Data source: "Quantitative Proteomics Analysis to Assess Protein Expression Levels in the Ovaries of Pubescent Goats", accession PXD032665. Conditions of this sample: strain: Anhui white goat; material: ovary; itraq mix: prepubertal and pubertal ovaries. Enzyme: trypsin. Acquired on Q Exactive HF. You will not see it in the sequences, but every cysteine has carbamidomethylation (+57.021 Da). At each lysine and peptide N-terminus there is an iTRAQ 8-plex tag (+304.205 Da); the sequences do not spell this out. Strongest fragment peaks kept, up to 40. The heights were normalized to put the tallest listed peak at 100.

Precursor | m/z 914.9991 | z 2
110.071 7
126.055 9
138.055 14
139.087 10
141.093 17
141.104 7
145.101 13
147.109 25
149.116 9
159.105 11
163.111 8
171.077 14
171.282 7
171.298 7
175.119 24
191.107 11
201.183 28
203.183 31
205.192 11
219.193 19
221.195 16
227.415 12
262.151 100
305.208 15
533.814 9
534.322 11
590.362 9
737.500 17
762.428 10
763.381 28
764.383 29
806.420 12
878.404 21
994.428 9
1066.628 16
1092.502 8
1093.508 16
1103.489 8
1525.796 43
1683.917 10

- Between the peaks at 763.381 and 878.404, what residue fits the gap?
  The peaks are 115.023 apart, matching aspartate (D) with residue mass 115.027.

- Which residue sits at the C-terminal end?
  Arginine (R).

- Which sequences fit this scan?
  KVDDIICDSR 0.99

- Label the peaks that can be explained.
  {"y1+": 175.119, "y2+": 262.151, "b5++": 590.362, "b1+": 737.500, "y6+": 763.381, "y7+": 878.404, "b4+": 1066.628, "y9+": 1092.502}

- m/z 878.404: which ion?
  The peak at m/z 878.404 belongs to y7+, i.e. the last 7 residues (DIICDSR), charge 1+.